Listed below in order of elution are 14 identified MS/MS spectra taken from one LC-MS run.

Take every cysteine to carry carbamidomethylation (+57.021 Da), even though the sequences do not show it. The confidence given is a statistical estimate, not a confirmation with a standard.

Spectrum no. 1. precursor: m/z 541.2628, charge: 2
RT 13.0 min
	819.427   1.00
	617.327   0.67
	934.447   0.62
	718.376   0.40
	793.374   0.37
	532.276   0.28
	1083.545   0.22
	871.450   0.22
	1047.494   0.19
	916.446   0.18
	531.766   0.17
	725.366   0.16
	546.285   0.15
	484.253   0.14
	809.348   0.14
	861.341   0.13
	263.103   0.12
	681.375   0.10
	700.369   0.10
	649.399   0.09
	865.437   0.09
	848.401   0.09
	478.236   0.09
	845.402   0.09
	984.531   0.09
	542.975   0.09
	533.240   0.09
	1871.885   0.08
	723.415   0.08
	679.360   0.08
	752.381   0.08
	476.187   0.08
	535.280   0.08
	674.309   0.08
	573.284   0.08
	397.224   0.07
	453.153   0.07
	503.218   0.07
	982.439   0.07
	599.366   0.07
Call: FDTTANDIGK [99%]
Precursor error: +2.1 ppm
Protein match: EF-hand domain-containing family member C2 (AM587_10011402, W2JPJ7)
Organism: Phytophthora nicotianae
Fragment ions: 546.285 -> y5, 617.327 -> y6, 718.376 -> y7, 819.427 -> y8, 934.447 -> y9, 263.103 -> b2, 700.369 -> y7-H2O, 916.446 -> y9-H2O

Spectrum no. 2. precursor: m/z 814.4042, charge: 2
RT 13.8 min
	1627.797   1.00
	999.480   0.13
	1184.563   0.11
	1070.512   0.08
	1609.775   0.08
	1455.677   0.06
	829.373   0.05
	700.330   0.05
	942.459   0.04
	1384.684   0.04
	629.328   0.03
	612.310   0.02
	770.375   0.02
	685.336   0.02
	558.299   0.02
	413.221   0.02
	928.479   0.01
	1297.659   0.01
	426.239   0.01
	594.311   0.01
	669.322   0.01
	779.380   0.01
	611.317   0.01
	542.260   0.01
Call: ATASLNAGIESAEHEK [99%]
Precursor error: +5.5 ppm
Fragment ions: 413.221 -> y3, 542.260 -> y4, 700.330 -> y6, 829.373 -> y7, 942.459 -> y8, 999.480 -> y9, 1070.512 -> y10, 1184.563 -> y11, 1384.684 -> y13, 629.328 -> b7, 928.479 -> b10, 770.375 -> y15-NH3++, 426.239 -> b5-H2O, 611.317 -> b7-H2O, 669.322 -> b8-NH3, 1627.797 -> prec

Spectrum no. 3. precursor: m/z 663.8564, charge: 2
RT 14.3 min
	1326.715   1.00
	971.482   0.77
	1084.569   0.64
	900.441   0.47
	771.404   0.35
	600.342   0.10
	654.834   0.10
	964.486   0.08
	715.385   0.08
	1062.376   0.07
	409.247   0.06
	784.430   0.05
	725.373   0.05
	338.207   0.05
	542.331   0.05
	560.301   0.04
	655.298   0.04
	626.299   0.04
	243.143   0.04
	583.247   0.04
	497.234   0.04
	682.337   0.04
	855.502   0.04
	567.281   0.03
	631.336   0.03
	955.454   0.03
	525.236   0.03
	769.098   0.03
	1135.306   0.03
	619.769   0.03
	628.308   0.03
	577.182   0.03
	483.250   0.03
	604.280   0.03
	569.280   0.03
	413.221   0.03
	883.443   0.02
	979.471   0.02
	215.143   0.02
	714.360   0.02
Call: EILAEGNGPTPTK [90%]
Precursor error: +11.7 ppm
Fragment ions: 600.342 -> y6, 771.404 -> y8, 900.441 -> y9, 971.482 -> y10, 1084.569 -> y11, 338.207 -> b3-H2O, 409.247 -> b4-H2O, 964.486 -> b10-H2O, 215.143 -> a2

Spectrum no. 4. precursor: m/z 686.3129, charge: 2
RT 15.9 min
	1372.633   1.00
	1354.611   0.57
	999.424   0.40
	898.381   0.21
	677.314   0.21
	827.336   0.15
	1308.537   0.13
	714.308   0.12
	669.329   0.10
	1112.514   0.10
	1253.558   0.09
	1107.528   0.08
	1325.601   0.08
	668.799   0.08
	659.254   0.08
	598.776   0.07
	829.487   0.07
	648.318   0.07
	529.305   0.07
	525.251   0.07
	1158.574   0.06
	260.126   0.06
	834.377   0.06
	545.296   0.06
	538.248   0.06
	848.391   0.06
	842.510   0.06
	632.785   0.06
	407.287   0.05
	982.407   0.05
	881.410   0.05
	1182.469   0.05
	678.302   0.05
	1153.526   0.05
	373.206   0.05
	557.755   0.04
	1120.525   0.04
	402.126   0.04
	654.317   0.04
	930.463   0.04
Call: TGTLTANEM[+15.9949]DFR [90%]
Precursor error: -1.7 ppm
Fragment ions: 827.336 -> y6, 898.381 -> y7, 999.424 -> y8, 1112.514 -> y9, 260.126 -> b3, 373.206 -> b4, 545.296 -> b6, 834.377 -> y7-CH4SO, 982.407 -> y8-NH3, 598.776 -> y10-NH3++, 1253.558 -> y11-NH3, 654.317 -> prec-CH4SO++, 677.314 -> prec-H2O++

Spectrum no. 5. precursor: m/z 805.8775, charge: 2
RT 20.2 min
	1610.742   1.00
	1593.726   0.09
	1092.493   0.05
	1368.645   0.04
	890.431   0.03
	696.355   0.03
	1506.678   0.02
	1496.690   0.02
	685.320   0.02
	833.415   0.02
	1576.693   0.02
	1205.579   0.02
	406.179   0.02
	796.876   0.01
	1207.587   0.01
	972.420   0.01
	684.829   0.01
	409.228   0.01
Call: NQYLSDGHGMVFSR [99%]
Precursor error: +6.0 ppm
Fragment ions: 409.228 -> y3, 696.355 -> y6, 833.415 -> y7, 890.431 -> y8, 1092.493 -> y10, 1205.579 -> y11, 1368.645 -> y12, 684.829 -> y12++, 1496.690 -> y13, 406.179 -> b3, 972.420 -> b9, 796.876 -> prec-H2O++, 1610.742 -> prec

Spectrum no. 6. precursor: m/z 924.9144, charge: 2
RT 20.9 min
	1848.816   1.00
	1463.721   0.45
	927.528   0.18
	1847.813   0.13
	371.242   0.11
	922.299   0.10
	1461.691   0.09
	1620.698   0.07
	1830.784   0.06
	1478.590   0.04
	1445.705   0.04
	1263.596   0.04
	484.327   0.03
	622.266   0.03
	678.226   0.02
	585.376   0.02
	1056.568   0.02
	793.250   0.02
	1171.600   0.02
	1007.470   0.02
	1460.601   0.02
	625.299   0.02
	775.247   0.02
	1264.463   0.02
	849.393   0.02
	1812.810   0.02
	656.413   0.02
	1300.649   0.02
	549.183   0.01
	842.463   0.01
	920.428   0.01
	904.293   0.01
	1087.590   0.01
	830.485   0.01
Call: LDCCEDEPSSATIPVR [99%]
Precursor error: +6.1 ppm
Fragment ions: 371.242 -> y3, 484.327 -> y4, 585.376 -> y5, 656.413 -> y6, 830.485 -> y8, 927.528 -> y9, 1056.568 -> y10, 1171.600 -> y11, 1300.649 -> y12, 1620.698 -> y14, 549.183 -> b4, 678.226 -> b5, 793.250 -> b6, 922.299 -> b7, 1264.463 -> b11, 1478.590 -> b13, 775.247 -> b6-H2O, 904.293 -> b7-H2O, 1848.816 -> prec

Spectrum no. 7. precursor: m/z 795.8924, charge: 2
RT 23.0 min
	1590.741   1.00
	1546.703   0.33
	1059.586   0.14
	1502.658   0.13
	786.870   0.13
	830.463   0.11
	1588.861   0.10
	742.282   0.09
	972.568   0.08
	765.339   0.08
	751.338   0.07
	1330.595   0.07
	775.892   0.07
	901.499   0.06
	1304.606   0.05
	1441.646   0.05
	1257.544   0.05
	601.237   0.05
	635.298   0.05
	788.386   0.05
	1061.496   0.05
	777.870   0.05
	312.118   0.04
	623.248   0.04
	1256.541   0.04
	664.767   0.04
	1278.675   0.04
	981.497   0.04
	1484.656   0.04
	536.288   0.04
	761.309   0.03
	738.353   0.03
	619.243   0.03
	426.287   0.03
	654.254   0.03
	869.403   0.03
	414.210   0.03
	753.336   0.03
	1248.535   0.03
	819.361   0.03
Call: EAEMASAAAQEEIIK [90%]
Precursor error: +6.0 ppm
Fragment ions: 830.463 -> y7, 901.499 -> y8, 1059.586 -> y10, 619.243 -> b6, 761.309 -> b8, 312.118 -> b3-H2O, 601.237 -> b6-H2O, 786.870 -> prec-H2O++

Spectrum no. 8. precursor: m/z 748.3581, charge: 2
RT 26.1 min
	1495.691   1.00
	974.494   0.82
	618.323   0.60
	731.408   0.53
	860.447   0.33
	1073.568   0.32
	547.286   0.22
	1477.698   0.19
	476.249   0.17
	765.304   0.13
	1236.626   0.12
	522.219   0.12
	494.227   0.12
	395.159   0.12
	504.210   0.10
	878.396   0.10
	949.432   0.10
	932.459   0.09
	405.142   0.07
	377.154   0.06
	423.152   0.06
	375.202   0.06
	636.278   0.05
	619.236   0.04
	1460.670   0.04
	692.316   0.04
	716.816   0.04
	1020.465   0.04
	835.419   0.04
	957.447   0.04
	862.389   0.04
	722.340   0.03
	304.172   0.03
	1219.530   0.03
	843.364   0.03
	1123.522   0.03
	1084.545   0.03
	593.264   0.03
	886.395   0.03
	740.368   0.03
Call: GDSYVNEIAATAER [99%]
Precursor error: +4.4 ppm
Fragment ions: 375.202 -> y3, 476.249 -> y4, 547.286 -> y5, 618.323 -> y6, 731.408 -> y7, 860.447 -> y8, 974.494 -> y9, 1073.568 -> y10, 1236.626 -> y11, 423.152 -> b4, 522.219 -> b5, 765.304 -> b7, 878.396 -> b8, 949.432 -> b9, 1020.465 -> b10, 405.142 -> b4-H2O, 504.210 -> b5-H2O, 619.236 -> b6-NH3, 395.159 -> a4, 494.227 -> a5

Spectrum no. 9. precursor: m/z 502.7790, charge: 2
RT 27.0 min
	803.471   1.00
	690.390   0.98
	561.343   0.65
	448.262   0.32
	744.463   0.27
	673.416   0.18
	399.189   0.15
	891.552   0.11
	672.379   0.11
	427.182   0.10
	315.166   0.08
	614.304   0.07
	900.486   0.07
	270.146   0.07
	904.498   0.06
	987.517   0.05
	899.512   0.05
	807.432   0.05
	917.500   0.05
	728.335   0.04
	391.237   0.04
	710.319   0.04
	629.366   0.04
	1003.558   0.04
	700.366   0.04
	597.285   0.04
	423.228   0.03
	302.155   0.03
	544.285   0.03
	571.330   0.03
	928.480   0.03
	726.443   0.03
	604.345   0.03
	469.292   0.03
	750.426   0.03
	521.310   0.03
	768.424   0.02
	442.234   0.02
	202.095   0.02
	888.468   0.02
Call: SNLELGMLK [99%]
Precursor error: +6.2 ppm
Fragment ions: 391.237 -> y3, 448.262 -> y4, 561.343 -> y5, 690.390 -> y6, 803.471 -> y7, 917.500 -> y8, 315.166 -> b3, 614.304 -> b6, 672.379 -> y6-H2O, 899.512 -> y8-H2O, 900.486 -> y8-NH3, 427.182 -> b4-NH3, 597.285 -> b6-NH3, 728.335 -> b7-NH3, 302.155 -> internal LGM

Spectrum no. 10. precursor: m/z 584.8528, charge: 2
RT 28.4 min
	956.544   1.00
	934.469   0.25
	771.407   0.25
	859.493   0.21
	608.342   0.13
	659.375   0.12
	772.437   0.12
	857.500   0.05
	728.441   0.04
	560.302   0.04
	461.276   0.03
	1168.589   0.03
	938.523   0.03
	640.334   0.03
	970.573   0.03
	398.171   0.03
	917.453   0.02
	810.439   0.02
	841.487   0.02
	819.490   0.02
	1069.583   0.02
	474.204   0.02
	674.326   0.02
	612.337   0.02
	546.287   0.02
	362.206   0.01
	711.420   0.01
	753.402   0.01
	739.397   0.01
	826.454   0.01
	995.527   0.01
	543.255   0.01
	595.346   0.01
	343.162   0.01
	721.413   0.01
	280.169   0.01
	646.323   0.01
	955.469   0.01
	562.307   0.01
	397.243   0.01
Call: VLPSIVNEVAK [99%]
Precursor error: +4.0 ppm
Fragment ions: 560.302 -> y5, 659.375 -> y6, 859.493 -> y8, 956.544 -> y9, 397.243 -> b4, 841.487 -> y8-H2O, 938.523 -> y9-H2O, 343.162 -> internal VNE, 640.334 -> internal PSIVNE
Likely co-fragmented peptide: SFYYFVTNK, 2+, precursor 584.79. Ions: 362.206 -> y3, 398.171 -> b3, 461.276 -> y4, 608.342 -> y5, 771.407 -> y6, 934.469 -> y7

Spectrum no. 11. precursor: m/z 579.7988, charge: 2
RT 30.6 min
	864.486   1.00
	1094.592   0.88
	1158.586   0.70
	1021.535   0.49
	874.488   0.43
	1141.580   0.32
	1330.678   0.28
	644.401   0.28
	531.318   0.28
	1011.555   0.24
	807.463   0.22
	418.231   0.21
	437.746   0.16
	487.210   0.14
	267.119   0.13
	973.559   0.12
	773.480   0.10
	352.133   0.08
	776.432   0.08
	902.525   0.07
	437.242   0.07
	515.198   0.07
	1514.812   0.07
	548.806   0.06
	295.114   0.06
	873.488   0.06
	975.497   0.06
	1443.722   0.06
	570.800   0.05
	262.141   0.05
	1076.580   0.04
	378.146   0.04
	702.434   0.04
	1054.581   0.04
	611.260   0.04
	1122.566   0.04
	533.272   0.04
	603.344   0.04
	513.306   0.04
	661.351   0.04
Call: M[+15.9949]FGYLLGVDK [99%]
Precursor error: +3.4 ppm
Fragment ions: 262.141 -> y2, 418.231 -> y4, 531.318 -> y5, 644.401 -> y6, 807.463 -> y7, 864.486 -> y8, 1011.555 -> y9, 295.114 -> b2, 352.133 -> b3, 515.198 -> b4, 513.306 -> y5-H2O, 267.119 -> a2, 1158.586 -> prec

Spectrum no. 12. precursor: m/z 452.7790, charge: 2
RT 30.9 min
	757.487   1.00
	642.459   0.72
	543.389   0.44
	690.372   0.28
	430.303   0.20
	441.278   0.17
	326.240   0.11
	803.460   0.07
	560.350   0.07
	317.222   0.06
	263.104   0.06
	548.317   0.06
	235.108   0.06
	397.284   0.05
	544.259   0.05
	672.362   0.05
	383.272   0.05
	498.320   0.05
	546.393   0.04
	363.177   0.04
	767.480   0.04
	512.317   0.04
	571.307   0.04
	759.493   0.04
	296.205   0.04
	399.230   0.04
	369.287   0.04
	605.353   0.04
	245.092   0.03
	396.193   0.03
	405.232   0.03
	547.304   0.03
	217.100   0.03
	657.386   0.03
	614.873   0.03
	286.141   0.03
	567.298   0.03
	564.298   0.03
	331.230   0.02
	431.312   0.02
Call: FDVILAVK [99%]
Precursor error: +0.5 ppm
Fragment ions: 317.222 -> y3, 430.303 -> y4, 543.389 -> y5, 642.459 -> y6, 757.487 -> y7, 263.104 -> b2, 245.092 -> b2-H2O, 235.108 -> a2, 397.284 -> internal VILA

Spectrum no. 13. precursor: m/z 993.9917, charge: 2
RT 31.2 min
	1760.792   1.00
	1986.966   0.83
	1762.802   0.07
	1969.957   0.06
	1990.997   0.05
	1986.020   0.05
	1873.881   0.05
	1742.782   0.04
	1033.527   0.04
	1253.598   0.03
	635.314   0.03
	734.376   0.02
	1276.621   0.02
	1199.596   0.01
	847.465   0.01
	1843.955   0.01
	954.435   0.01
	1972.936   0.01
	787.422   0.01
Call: LLPEEENEGEIVEMEVK [90%]
Precursor error: +9.3 ppm
Fragment ions: 635.314 -> y5, 734.376 -> y6, 847.465 -> y7, 1033.527 -> y9, 1276.621 -> y11, 1760.792 -> y15, 1873.881 -> y16, 954.435 -> b8, 1253.598 -> b11, 1742.782 -> y15-H2O, 1986.966 -> prec

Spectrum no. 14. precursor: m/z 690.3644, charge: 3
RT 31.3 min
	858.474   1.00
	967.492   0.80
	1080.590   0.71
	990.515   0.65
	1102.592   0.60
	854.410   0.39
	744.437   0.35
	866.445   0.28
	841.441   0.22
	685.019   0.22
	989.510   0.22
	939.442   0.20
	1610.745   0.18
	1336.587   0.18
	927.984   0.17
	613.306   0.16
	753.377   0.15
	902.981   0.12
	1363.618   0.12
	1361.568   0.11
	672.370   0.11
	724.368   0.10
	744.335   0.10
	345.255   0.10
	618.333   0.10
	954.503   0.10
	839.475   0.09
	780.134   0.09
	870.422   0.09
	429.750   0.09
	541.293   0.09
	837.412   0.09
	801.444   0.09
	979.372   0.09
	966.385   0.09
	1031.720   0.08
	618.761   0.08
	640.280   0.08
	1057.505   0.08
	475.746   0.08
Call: SKPGFSSYILMNNDGIVVK [90%]
Precursor error: +2.4 ppm
Fragment ions: 345.255 -> y3, 744.437 -> y7, 858.474 -> y8, 989.510 -> y9, 1102.592 -> y10, 854.410 -> b8, 967.492 -> b9, 1080.590 -> b10, 841.441 -> y8-NH3, 870.422 -> y16-NH3++, 475.746 -> b9-NH3++

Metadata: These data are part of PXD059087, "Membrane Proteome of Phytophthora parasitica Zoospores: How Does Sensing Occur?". Sampled organism(s): Phytophthora nicotianae. Flagella and cell bodies separated, membrane proteins enriched (Mem-PER kit), SDS-PAGE gel bands trypsin-digested, C18 desalted; nanoElute C18 Aurora column, timsTOF Pro, positive DDA-PASEF, PEAKS label-free quantification. The sample: material: zoospore flagella membrane fraction; time: zoospore stage; medium: V8 liquid medium, then 2% water agar for 7 days, zoospores released in water; extract: membrane-enriched (Mem-PER), SDS-PAGE gel band in-gel tryptic digest. Cleaved with trypsin. Spectrometer: timsTOF Pro.